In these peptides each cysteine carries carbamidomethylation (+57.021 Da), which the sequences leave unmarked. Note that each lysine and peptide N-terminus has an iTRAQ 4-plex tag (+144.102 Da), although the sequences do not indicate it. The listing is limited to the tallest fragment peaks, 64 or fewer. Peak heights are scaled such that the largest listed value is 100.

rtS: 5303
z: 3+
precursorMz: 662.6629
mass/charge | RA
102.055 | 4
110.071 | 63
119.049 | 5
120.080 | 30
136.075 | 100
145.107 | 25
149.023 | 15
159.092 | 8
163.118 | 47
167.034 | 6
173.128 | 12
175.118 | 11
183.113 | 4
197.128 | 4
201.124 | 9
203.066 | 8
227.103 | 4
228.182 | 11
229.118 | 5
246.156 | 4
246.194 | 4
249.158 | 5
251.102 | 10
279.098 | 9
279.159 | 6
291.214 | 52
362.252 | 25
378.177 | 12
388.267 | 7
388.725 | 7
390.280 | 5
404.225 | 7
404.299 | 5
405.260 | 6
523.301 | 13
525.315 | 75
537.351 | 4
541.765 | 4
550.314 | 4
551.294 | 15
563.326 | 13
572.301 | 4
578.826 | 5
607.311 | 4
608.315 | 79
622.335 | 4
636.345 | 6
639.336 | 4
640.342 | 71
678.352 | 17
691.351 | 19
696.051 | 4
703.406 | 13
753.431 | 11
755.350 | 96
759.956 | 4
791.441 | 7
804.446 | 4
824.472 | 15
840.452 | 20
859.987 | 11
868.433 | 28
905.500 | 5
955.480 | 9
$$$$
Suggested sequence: TTGFGM[+15.9949]IYDSLDYAK (prob. 99%)
Modified residues: oxidation on M6; Molecular formula: C84[13C]6H136N18[15N]2O28S; Error: -1.4 ppm; Matched intensity: 65%; Backbone bonds with an ion: 13 of 14; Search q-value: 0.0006; Observed mass: 1984.967 Da; Residues whose order the peaks leave open: T2-G3
Fragment ions: 291.214 -> y(1) | 362.252 -> y(2) | 525.315 -> y(3) | 640.342 -> y(4) | 753.431 -> y(5) | 840.452 -> y(6) | 955.480 -> y(7) | 246.156 -> b(1) | 404.225 -> b(3) | 551.294 -> b(4) | 608.315 -> b(5) | 755.350 -> b(6) | 868.433 -> b(7) | 622.335 -> y(4)-H2O | 607.311 -> y(9)-H2O++ | 691.351 -> b(6)-CH4SO | 523.301 -> a(4) | 173.128 -> int(SL-CO) | 183.113 -> int(SL-H2O) | 201.124 -> int(SL) | 203.066 -> int(DS) | 229.118 -> int(LD) | 251.102 -> int(YD-CO) | 279.098 -> int(YD) | 120.080 -> immonium F | 136.075 -> immonium Y

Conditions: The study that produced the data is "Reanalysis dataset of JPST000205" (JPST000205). The sample originates from Homo sapiens. Recorded for this sample: strain: HCT116; material: cells; health: colorectal cancer; itraq mix: metastatic clone (116, 117) vs non-metastatic parent clone (114, 115). Digestion: trypsin. Instrument = LTQ Orbitrap Velos.